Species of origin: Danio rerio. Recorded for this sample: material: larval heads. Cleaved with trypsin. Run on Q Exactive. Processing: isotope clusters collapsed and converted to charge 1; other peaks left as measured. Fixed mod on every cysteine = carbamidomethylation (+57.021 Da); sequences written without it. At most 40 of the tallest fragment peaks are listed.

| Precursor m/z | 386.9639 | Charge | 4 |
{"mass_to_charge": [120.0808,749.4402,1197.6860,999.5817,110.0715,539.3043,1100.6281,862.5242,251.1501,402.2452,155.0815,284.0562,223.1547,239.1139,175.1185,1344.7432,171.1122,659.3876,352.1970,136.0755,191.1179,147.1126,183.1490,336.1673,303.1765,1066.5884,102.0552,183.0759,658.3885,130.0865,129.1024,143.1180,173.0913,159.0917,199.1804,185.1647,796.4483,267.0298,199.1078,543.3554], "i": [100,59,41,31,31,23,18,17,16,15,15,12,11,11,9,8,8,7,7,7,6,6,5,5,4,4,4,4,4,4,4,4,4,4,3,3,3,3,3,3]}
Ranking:
1) EAFPTHLPLHVQR - 0.99
Chemical formula: C71H109N21O18
Theoretical neutral mass: 1543.8259 Da
Explained intensity: 83%
Backbone bonds with an ion: 10 of 12
Protein's organism: Danio rerio
Order not shown by the fragments: E1-A2, P8-L9
Matched peaks:
175.1185  y1
303.1765  y2
402.2452  y3
539.3043  y4
749.4402  y6
862.5242  y7
999.5817  y8
1100.6281  y9
1197.6860  y10
1344.7432  y11
183.0759  b2-H2O
102.0552  a1
173.0913  a2
171.1122  internal PT-CO
199.1078  internal PT
223.1547  internal HL-CO
239.1139  internal TH
251.1501  internal HL
336.1673  internal PTH
352.1970  internal THL
659.3876  internal PTHLPL
110.0715  Imm-H
120.0808  Imm-F